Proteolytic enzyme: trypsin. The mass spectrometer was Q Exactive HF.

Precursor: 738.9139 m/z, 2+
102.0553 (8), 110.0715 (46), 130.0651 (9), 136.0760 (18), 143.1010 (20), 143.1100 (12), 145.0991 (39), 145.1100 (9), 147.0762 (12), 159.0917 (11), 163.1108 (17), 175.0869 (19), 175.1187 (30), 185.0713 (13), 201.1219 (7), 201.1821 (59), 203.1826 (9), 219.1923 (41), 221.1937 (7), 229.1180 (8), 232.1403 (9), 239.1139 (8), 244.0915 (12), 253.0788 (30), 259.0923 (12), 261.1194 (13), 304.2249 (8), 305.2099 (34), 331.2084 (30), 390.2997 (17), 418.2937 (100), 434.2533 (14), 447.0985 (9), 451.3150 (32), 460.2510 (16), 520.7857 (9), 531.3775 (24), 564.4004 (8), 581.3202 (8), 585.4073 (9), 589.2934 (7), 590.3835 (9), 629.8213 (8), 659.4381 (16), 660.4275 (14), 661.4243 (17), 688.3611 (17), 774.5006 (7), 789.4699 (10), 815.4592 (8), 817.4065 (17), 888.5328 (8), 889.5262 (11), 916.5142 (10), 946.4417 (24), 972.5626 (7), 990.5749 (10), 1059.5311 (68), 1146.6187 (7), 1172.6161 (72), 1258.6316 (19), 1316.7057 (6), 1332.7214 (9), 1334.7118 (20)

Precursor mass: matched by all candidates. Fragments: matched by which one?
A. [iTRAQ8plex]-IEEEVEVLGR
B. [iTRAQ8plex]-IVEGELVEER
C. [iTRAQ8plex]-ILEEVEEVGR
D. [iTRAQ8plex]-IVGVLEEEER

C, namely [iTRAQ8plex]-ILEEVEEVGR.

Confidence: 99%
Annotation: immonium E 102.0553, y(1) 175.1187, y(2) 232.1403, tag ion 305.2099, y(3) 331.2084, a(1) 390.2997, b(1) 418.2937, y(4) 460.2510, b(2) 531.3775, y(5) 589.2934, b(3) 660.4275, y(6) 688.3611, b(4) 789.4699, y(7) 817.4065, b(5) 888.5328, y(8) 946.4417, y(9) 1059.5311, b(7) 1146.6187